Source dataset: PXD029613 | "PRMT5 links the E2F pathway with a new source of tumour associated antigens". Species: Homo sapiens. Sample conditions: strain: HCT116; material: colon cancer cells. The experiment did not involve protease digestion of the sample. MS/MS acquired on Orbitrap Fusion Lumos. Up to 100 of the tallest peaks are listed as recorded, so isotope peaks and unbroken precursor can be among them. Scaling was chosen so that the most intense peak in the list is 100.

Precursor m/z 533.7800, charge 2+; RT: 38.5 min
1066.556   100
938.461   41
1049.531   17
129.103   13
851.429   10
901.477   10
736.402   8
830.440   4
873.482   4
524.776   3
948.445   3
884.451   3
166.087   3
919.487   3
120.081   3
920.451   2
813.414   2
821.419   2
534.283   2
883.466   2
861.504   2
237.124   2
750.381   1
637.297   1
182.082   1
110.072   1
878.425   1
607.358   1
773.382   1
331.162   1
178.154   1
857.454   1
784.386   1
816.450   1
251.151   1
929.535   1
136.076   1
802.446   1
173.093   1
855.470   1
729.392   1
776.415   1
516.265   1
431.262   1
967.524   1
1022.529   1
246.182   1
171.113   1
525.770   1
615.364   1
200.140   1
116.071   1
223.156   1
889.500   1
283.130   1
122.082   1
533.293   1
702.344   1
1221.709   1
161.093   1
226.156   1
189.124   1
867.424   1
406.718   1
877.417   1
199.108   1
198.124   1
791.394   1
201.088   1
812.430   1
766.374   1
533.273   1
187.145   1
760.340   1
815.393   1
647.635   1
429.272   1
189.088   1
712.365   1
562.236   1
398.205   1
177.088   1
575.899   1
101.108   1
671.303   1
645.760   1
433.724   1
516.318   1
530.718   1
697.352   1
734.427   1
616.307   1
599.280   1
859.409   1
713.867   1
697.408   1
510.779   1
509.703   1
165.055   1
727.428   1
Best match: KSDERLTAF - 0.99
Calculated monoisotopic mass: 1065.5455 Da
Share of listed intensity explained: 72%
Backbone bonds with an ion: 8 of 8
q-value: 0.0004
Source protein: NADH dehydrogenase [ubiquinone] 1 beta subcomplex subunit 1 (NDUFB1, O75438)
Position in protein: 30-38
Taxon: Homo sapiens
Order not fixed by the main ion series: none
Labelled peaks: a1 101.108; immonium F 120.081; y1 166.087; b2-H2O 198.124; b2-NH3 199.108; y2 237.124; b3 331.162; b7-H2O++ 406.718; prec-H2O++ 524.776; b5-NH3 599.280; y5 607.358; b5 616.307; b6-NH3 712.365; b6 729.392; y6 736.402; a7 802.446; b7-H2O 812.430; b7-NH3 813.414; b7 830.440; y7 851.429; a8 873.482; b8-H2O 883.466; b8-NH3 884.451; b8 901.477; y8-H2O 920.451; y8 938.461; prec 1066.556